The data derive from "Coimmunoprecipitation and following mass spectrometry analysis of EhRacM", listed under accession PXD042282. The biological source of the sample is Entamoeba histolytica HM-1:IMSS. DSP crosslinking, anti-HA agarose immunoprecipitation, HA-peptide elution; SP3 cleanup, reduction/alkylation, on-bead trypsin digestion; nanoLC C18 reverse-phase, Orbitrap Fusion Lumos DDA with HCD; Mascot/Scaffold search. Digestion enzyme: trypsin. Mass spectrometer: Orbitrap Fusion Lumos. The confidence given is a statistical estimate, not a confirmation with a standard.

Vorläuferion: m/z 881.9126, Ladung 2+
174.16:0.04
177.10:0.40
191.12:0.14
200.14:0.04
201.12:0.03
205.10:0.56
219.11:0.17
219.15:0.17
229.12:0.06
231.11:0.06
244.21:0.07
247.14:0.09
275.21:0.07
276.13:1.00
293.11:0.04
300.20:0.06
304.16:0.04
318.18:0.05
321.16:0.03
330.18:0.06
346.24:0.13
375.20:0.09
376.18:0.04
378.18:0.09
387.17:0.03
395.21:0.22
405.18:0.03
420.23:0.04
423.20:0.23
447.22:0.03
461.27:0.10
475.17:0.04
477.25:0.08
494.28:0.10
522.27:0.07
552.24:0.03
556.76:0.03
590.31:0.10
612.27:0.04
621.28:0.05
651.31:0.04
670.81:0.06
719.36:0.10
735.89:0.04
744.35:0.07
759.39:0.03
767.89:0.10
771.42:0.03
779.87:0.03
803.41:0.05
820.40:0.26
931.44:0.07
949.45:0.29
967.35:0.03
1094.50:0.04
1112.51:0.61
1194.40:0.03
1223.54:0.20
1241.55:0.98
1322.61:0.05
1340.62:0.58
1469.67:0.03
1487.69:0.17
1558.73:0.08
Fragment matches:
a2	177.10
internal-FA-CO	191.12
internal-AK	200.14
internal-VE-CO	201.12
b2	205.10
internal-FA	219.11
internal-FV-CO	219.15
internal-VE	229.12
internal-FV	247.14
y2	275.21
b3	276.13
internal-EY	293.11
internal-AFV	318.18
y3	346.24
internal-FVE	376.18
a4	395.21
b4	423.20
internal-AFVE	447.22
y4	461.27
internal-TEED	475.17
a5	494.28
b5	522.27
y9 2+	556.76
y5	590.31
y10-H2O 2+	612.27
y10 2+	621.28
b6	651.31
y11 2+	670.81
y6	719.36
y12 2+	744.35
y13 2+	779.87
y7	820.40
y8-H2O	931.44
y8	949.45
y9-H2O	1094.50
y9	1112.51
y10-H2O	1223.54
y10	1241.55
y11-H2O	1322.61
y11	1340.62
y12-H2O	1469.67
y12	1487.69
y13	1558.73
Sequence: GFAFVEYETEEDAKK (0.99)
Mods: none | Calculated monoisotopic mass: 1761.8097 Da | Error: +0.5 ppm | Matched intensity: 88% | Backbone bonds with an ion: 12 of 14 | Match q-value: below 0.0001 | From protein: Enhancer binding protein-2, putative (EHI_182670, C4LV48) | Position in protein: 42-56 | Species: Entamoeba histolytica | Order not shown by the fragments: G1-F2